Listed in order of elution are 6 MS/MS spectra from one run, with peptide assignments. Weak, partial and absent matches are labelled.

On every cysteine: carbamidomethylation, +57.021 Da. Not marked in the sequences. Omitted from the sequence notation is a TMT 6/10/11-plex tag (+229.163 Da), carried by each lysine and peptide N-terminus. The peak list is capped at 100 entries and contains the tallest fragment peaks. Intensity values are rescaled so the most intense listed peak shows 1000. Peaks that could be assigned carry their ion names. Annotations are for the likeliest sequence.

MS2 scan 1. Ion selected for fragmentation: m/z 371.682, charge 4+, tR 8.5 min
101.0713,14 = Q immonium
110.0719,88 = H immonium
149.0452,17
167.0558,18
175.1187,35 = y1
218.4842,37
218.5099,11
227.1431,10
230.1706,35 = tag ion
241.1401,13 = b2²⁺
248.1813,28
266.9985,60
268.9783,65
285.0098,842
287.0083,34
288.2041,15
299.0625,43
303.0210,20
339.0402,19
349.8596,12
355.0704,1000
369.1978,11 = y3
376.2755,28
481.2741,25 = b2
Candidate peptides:
  NHLDQMM(ox)HGR: 0.50
  NHLDQM(ox)MHGR: 0.40
The fragments leave the site open.
Protein: Schlafen family member 5 (Slfn5, A0A096MK60)

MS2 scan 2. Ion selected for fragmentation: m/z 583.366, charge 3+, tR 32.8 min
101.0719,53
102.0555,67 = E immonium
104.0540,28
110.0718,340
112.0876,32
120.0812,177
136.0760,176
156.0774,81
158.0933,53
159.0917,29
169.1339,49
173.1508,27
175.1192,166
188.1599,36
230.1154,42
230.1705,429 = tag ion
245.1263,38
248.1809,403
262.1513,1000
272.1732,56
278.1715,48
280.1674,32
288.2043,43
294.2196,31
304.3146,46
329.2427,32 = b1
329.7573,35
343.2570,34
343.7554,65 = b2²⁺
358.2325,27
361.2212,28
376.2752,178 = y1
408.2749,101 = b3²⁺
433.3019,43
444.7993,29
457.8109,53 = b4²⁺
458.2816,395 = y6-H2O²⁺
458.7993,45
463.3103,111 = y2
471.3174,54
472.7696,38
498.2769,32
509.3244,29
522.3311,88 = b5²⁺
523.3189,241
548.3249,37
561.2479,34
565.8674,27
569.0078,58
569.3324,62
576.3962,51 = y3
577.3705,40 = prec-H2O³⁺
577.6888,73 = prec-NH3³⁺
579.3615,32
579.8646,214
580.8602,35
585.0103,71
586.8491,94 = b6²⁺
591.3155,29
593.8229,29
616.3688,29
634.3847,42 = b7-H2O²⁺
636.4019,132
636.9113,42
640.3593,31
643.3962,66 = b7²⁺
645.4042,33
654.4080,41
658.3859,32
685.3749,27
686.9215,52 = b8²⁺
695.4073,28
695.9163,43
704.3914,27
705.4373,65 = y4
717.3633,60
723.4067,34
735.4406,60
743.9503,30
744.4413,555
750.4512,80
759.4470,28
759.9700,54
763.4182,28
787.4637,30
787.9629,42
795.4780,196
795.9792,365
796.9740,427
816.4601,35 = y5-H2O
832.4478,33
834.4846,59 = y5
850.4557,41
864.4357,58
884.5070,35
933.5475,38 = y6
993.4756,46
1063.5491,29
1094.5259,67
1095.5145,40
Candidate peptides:
  VKEVEELSK: 0.90
Mods: only the fixed ones
Protein: Serine-protein kinase ATM (Atm, A0ABK0LQX5)

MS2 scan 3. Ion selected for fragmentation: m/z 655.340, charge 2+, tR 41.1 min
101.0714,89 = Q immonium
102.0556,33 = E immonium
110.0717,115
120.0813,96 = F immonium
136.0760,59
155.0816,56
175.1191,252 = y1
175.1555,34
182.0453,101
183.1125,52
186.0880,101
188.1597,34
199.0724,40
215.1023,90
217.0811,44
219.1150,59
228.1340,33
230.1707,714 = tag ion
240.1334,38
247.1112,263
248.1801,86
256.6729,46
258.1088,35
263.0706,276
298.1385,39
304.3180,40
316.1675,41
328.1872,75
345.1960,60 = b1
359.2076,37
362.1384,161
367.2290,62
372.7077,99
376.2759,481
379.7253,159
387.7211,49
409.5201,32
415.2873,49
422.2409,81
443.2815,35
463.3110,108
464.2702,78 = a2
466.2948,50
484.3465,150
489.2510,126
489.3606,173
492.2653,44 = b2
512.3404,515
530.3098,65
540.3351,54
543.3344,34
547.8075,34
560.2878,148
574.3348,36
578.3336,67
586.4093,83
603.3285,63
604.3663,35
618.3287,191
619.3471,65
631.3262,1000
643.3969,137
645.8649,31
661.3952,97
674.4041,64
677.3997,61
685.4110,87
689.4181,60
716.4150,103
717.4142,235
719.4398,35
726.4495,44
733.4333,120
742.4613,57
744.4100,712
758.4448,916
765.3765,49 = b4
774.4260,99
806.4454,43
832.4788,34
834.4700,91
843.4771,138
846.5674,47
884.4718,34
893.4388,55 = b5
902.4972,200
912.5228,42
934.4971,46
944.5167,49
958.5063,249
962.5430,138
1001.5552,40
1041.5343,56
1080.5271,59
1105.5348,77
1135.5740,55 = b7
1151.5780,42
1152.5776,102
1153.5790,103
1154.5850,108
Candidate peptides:
  DFLCQIER: 0.90
Mods: only the fixed ones
Protein: E3 ubiquitin-protein ligase HERC2 (Herc2, A0A0G2JUC9)

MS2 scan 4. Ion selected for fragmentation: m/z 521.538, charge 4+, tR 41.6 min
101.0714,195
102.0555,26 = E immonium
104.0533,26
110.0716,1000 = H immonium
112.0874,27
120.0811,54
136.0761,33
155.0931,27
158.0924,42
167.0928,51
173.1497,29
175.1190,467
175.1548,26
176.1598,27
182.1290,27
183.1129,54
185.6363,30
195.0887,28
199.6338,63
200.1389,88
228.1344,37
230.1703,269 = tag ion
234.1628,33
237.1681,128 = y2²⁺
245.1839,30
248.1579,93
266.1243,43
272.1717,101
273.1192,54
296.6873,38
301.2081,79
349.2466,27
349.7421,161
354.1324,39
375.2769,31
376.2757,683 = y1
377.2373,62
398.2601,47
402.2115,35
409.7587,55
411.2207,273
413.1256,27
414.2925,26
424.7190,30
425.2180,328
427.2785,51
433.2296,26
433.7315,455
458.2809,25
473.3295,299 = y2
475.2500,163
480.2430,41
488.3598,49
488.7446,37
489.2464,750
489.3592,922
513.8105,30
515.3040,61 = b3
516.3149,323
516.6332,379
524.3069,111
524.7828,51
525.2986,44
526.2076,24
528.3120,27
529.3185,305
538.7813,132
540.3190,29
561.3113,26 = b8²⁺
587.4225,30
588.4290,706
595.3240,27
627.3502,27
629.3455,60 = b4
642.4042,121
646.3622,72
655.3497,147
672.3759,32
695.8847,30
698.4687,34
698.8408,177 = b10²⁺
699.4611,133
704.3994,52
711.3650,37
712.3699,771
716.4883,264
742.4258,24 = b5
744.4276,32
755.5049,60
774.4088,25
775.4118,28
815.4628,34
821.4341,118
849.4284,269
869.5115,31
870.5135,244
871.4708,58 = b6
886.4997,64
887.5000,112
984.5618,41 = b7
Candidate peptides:
  GDLNLELHCDLTPK: 0.99
Mods: only the fixed ones
Likely interfering peptide: FFMGHQVLK, 3+, precursor 522.31. Ions: 489.3592 -> y2 | 524.3069 -> b2 | 588.4290 -> y3 | 655.3497 -> b3 | 712.3699 -> b4 | 716.4883 -> y4 | 849.4284 -> b5

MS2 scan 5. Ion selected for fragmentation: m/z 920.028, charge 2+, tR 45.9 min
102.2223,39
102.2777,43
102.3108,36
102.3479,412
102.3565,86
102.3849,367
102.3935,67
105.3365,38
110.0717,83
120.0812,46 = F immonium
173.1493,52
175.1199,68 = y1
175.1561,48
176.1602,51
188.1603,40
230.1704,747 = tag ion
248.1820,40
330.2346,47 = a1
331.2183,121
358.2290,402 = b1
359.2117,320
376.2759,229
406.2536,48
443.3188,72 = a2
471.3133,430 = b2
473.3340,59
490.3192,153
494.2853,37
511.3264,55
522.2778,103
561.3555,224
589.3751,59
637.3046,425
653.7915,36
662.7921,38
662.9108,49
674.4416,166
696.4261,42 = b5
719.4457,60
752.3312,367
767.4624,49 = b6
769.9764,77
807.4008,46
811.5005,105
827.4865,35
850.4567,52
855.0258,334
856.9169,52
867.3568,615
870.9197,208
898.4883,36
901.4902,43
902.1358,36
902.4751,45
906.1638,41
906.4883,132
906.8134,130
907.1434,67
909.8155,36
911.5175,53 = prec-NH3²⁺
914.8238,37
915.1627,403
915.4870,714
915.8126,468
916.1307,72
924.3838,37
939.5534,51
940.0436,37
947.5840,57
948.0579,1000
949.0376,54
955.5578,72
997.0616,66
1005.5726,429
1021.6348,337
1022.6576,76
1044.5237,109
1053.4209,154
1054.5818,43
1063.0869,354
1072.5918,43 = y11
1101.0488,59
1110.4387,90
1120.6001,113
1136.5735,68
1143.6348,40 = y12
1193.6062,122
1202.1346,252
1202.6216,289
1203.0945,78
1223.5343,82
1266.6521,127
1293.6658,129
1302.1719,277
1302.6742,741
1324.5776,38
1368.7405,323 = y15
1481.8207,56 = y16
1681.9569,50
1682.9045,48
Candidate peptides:
  QLPGAAGGPGVAFLQAR: 0.90
Mods: only the fixed ones

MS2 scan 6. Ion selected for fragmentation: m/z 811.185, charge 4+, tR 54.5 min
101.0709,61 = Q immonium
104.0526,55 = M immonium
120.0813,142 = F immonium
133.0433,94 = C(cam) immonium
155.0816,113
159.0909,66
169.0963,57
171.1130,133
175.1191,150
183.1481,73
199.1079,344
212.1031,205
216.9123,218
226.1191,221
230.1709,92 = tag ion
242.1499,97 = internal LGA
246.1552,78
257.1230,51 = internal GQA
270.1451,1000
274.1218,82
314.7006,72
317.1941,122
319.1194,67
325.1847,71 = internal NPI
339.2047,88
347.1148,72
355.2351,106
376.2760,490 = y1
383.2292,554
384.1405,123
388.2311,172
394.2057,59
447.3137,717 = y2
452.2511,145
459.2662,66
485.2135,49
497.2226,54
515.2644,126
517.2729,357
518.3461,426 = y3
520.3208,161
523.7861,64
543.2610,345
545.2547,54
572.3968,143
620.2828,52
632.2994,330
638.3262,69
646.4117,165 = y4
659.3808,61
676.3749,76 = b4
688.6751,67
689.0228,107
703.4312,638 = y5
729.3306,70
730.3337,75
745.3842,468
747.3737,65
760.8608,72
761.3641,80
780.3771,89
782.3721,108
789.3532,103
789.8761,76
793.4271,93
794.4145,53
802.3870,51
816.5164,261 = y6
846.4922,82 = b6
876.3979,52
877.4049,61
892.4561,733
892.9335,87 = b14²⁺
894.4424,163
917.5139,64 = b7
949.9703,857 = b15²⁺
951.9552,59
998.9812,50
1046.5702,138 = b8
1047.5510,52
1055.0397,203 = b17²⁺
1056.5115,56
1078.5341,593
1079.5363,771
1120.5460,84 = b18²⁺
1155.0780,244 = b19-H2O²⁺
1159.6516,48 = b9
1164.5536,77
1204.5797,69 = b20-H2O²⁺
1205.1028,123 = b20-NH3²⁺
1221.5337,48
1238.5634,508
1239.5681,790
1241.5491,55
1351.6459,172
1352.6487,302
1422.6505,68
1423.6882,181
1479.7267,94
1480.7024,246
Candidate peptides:
  VEAFLGAELCQEAHNPIMSVLGQAAK: 0.99
Mods: only the fixed ones
Protein: Glutathione S-transferase theta-2 (Gstt2, P30713)

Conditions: Species: Rattus norvegicus. Recorded for this sample: material: adenohypophysis; multiplexed conditions: negative control and GnRH (gonadorelin) treated. The proteins had been digested by trypsin. Instrument = Q Exactive HF; fragmentation = HCD.